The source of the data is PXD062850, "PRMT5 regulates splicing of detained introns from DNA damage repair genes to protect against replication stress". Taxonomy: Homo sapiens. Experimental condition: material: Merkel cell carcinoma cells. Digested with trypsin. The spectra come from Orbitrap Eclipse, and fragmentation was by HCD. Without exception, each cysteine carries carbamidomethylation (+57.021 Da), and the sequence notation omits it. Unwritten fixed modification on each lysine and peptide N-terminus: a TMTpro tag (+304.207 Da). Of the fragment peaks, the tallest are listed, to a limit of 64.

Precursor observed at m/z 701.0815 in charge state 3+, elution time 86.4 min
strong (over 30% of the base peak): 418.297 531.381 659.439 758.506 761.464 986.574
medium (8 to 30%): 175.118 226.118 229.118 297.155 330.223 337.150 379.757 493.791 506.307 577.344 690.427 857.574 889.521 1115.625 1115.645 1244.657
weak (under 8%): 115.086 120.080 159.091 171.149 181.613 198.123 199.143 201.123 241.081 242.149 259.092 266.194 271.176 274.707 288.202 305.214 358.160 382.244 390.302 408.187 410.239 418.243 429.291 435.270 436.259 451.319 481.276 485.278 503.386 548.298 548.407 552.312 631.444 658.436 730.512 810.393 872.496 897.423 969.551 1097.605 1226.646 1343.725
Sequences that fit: {"LLQVVEEPQALAAFLR": 0.99}
Modifications: only the fixed ones
Chemical formula: C91[13C]7H162N22[15N]2O26
Precursor mass error: -1.9 ppm
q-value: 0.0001
Source protein: Glutamate-rich WD repeat-containing protein 1 (GRWD1, Q9BQ67)
Residues: 183-198
Protein's organism: Homo sapiens
Annotation:
  175.118 y1
  288.202 y2
  435.270 y3
  506.307 y4
  577.344 y5
  690.427 y6
  761.464 y7
  889.521 y8
  986.574 y9
  493.791 y9++
  1115.625 y10
  1244.657 y11
  1343.725 y12
  418.297 b1
  531.381 b2
  659.439 b3
  758.506 b4
  857.574 b5
  271.176 y2-NH3
  418.243 y3-NH3
  872.496 y8-NH3
  969.551 y9-NH3
  485.278 y9-NH3++
  1097.605 y10-H2O
  1226.646 y11-H2O
  390.302 a1
  503.386 a2
  631.444 a3
  730.512 a4
  171.149 int(VV-CO)
  198.123 int(PQ-CO)
  199.143 int(VV)
  201.123 int(VE-CO)
  226.118 int(PQ)
  229.118 int(VE)
  241.081 int(EE-H2O)
  242.149 int(LQ)
  259.092 int(EE)
  297.155 int(PQA)
  358.160 int(VEE)
  410.239 int(PQAL)
  481.276 int(PQALA)
  552.312 int(PQALAA)
  120.080 F immonium
  305.214 intact tag